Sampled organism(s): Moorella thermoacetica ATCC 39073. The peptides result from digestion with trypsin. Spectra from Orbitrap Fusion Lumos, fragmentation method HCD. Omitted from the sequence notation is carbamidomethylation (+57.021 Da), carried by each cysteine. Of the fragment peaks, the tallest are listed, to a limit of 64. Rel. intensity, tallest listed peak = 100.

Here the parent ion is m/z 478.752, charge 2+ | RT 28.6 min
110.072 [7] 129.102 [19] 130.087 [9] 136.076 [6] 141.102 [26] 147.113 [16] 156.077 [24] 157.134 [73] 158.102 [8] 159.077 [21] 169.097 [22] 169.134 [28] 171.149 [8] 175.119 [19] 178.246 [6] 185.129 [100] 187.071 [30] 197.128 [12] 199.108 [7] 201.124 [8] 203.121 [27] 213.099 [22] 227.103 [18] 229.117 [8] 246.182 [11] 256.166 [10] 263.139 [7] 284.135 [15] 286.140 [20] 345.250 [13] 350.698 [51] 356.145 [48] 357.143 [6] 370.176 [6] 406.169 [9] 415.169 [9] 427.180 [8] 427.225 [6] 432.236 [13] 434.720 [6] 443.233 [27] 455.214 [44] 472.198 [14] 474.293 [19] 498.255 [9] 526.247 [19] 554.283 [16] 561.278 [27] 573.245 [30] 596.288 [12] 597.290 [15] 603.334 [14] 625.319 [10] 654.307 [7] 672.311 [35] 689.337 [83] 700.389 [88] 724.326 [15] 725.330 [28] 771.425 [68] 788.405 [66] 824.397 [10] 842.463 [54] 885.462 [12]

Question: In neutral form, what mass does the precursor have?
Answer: 955.489 Da, where the mass equals 2 times (m/z − 1.00728).

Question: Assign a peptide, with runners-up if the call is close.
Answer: APVQEWAR
Reliability: high, 99%

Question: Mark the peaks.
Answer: [(141.102, "a2"), (169.097, "b2"), (175.119, "y1"), (432.236, "y3"), (434.720, "y7-NH3^2"), (443.233, "y7^2"), (561.278, "y4"), (672.311, "y5-NH3"), (689.337, "y5"), (788.405, "y6"), (885.462, "y7")]

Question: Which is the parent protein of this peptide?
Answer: 5-methyltetrahydrofolate:corrinoid/iron-sulfur protein co-methyltransferase (acsE, Q46389), residues 25 to 32.

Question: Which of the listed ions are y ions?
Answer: y1, y3, y4, y5, y6 and y7.